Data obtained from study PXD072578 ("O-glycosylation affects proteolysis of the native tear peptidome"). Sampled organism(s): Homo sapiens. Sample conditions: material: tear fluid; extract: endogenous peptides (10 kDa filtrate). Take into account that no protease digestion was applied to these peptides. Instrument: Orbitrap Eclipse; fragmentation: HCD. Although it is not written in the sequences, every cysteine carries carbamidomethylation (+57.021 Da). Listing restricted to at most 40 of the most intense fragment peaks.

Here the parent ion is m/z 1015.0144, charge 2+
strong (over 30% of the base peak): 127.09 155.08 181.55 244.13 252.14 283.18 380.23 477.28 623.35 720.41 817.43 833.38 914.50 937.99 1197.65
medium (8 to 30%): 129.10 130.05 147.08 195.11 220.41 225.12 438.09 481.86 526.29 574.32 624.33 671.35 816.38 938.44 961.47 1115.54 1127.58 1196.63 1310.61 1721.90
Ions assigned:
- 127.09: a2+
- 130.05: y1-NH3+
- 147.08: y1+
- 155.08: b2+
- 195.11: internal PP
- 244.13: y2+
- 252.14: b3+
- 380.23: internal PPGK
- 477.28: internal PPPGK
- 526.29: y5+
- 623.35: y6+
- 720.41: y7+
- 833.38: b9+
- 914.50: y9+
- 937.99: y19++
- 1115.54: b12+
- 1196.63: y12+
Best hit: GPPPQGGNQPQGPPPPPGKPQ
Assignment confidence: fairly high, 90%
Modifications: none
Chemical formula: C90H137N27O27
Explained intensity: 60%
Bond coverage: 9 of 20
Measured neutral mass: 2028.014 Da